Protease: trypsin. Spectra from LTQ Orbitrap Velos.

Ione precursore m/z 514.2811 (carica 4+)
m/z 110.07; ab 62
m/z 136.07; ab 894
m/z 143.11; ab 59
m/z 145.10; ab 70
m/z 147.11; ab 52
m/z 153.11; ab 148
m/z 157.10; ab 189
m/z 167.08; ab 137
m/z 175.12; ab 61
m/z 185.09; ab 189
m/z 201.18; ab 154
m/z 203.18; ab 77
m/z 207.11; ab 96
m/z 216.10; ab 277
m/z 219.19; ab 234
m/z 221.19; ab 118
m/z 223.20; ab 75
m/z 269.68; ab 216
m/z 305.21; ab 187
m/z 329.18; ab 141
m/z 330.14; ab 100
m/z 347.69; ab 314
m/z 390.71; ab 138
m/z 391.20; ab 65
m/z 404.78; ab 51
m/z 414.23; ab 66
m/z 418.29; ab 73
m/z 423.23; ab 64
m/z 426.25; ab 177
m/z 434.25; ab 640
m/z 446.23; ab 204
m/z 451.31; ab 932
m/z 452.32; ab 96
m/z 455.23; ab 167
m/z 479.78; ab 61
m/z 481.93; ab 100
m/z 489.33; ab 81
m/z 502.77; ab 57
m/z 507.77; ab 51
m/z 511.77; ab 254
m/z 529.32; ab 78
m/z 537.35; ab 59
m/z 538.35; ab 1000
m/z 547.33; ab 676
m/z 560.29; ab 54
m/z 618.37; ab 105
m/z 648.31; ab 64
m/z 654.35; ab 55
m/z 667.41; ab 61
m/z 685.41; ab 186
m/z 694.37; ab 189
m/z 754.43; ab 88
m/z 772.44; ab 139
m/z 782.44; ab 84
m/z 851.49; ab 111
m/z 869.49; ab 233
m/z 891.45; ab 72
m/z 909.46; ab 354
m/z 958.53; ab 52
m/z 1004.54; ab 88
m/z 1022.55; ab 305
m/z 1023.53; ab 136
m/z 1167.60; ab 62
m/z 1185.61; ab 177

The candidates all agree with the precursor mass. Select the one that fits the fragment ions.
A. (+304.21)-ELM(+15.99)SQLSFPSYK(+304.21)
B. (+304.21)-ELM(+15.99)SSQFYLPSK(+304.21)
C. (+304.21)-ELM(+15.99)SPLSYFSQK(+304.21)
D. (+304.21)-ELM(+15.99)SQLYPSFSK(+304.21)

It is D, (+304.21)-ELM(+15.99)SQLYPSFSK(+304.21). The counts of b and y ions that match are 6 for A, 6 for B, 4 for C and 12 for D.

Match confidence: very high
Fragment assignments:
Y immonium	136.07
int(PS-CO)	157.10
int(PS-H2O)	167.08
int(PS)	185.09
int(SQ)	216.10
y2²⁺	269.68
int(SQL)	329.18
y5-H2O²⁺	426.25
b1	434.25
y1	451.31
y6-H2O²⁺	507.77
b2-H2O	529.32
y2	538.35
b2	547.33
y3-H2O	667.41
y3	685.41
b3	694.37
y4-H2O	754.43
y4	772.44
y5-H2O	851.49
y5	869.49
b5-H2O	891.45
b5	909.46
b6-H2O	1004.54
b6	1022.55
b7-H2O	1167.60
b7	1185.61